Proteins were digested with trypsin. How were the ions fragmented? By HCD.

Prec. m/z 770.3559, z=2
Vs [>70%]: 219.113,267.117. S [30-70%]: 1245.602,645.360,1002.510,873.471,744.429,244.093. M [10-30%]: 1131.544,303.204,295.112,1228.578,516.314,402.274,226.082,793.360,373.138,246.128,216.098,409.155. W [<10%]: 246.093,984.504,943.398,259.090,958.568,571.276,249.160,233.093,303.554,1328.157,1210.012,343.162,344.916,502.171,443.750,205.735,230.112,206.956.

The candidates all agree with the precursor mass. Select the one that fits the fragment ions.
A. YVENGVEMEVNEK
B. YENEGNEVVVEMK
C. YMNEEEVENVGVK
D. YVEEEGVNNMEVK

C

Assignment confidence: very strong
Peak annotations: 303.204: y3, 402.274: y4, 516.314: y5, 645.360: y6, 744.429: y7, 873.471: y8, 1002.510: y9, 1245.602: y11, 295.112: b2, 409.155: b3, 984.504: y9-H2O, 1228.578: y11-NH3, 267.117: a2, 216.098: internal NE-CO, 226.082: internal NE-H2O, 244.093: internal NE, 246.093: internal MN, 343.162: internal VEN, 373.138: internal NEE